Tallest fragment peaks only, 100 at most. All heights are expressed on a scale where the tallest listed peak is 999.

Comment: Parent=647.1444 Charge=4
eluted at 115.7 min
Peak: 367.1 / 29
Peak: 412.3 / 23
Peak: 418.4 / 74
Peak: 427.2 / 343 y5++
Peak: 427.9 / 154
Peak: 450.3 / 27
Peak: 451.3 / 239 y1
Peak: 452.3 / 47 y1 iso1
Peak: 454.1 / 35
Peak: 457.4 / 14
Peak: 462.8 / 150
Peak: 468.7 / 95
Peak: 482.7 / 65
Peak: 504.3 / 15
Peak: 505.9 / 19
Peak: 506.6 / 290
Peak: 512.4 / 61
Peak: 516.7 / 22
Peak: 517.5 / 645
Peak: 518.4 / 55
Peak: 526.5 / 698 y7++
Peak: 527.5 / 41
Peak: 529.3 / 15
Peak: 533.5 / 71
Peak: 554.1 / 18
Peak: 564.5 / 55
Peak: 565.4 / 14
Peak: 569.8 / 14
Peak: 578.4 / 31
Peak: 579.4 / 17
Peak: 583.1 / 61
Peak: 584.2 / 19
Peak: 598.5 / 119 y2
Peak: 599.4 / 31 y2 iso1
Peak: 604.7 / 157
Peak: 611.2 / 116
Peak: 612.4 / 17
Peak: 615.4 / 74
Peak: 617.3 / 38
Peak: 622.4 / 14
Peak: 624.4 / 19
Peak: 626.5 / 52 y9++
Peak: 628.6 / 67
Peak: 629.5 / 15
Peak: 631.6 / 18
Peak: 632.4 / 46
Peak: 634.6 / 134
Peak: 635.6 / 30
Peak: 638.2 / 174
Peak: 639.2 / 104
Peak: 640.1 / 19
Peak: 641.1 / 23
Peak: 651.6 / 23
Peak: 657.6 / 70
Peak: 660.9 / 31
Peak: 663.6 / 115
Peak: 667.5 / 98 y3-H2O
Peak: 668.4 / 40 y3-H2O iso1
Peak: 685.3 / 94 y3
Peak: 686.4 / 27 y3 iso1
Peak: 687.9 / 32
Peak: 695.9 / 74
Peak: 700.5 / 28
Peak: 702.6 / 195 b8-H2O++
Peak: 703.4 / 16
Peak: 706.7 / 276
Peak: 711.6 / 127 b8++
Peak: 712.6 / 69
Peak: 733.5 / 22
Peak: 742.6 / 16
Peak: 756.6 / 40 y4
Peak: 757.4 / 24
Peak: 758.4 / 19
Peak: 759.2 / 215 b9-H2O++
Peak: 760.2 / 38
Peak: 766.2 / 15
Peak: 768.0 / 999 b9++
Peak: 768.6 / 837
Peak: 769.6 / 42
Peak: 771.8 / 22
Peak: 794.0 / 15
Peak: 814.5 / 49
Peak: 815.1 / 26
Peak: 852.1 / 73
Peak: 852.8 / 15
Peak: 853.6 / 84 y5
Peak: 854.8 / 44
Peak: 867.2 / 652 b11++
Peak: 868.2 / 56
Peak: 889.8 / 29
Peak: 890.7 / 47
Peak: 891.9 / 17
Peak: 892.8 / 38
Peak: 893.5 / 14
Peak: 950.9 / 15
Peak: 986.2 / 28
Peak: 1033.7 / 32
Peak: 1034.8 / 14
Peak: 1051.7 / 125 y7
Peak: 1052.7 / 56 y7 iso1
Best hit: [+304.2071]-K[+304.2071]QSLPATSIPTPASFK[+304.2071]
Match confidence: confident
Also possible: none found
Modified residues: a TMTpro tag on the N-terminus, a TMTpro tag on K1 and a TMTpro tag on K16
Mass error: +2.9 ppm
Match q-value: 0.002
Taxon: Homo sapiens
Neutral mass: 2584.548 Da
Order not shown by the fragments: K1-T7, P10-T11

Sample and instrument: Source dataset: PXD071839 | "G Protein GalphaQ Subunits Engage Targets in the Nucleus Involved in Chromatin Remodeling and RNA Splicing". Sample organism: Homo sapiens. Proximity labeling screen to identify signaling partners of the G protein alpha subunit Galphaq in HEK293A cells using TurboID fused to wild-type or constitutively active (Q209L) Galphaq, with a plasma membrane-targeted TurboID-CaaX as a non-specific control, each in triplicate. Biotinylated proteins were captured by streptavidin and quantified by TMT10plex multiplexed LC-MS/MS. Sample conditions: strain: HEK293A; material: cells; extract: streptavidin pulldown of biotinylated proteins; multiplexed conditions: Galphaq(Q209L)-TurboID, Galphaq(wild type)-TurboID, TurboID-CaaX control. Proteolysis: trypsin. Fragment spectra were generated by CID and measured on Orbitrap Fusion. Fragment masses are of low resolution, good to about 0.5 m/z.